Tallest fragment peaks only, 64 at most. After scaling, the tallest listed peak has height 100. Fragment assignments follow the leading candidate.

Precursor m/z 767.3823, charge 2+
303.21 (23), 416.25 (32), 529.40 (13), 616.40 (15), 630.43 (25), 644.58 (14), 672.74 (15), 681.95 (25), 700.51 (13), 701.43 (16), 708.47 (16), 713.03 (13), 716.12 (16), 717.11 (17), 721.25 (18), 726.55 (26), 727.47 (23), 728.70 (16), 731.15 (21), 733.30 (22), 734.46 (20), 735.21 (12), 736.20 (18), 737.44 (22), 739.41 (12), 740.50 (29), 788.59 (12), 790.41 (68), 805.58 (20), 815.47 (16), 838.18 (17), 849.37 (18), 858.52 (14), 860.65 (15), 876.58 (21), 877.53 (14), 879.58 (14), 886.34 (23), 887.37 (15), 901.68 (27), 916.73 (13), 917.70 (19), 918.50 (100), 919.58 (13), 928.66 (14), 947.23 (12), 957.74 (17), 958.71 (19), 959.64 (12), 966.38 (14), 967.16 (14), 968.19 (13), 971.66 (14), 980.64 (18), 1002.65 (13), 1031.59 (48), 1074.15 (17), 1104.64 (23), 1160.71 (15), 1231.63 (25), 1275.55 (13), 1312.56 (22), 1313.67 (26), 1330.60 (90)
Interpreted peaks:
918.50  y8
1330.60  b12
790.41  y7
1031.59  y9
416.25  y4
1313.67  b12-NH3
1231.63  b11
630.43  y6
681.95  y12++
886.34  b8-H2O
303.21  y3
1312.56  b12-H2O
616.40  b6
887.37  b8-H2O 13C
1160.71  y10
1275.55  y11
529.40  y5
919.58  y8 13C
Leading candidate: GNSDELQC[+57.0215]TLLVGK, probability 0.99
Precursor mass error: -0.3 ppm; Matched intensity: 43%; Cleavages seen: 11 of 13; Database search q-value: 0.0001

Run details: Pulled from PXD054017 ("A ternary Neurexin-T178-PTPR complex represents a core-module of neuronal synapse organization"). The study covers Mus musculus and Rattus norvegicus. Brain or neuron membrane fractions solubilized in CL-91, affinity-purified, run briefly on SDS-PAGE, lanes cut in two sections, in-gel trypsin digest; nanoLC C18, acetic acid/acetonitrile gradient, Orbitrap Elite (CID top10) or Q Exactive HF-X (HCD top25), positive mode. Experimental condition: material: brain membrane fraction; genotype: NRX3 knockout; treatment: affinity purification with anti-NRX3; method: Orbitrap Elite, CID top10. enzyme=trypsin. Fragmentation technique: CID. Fragment masses are of low resolution, good to about 0.5 m/z.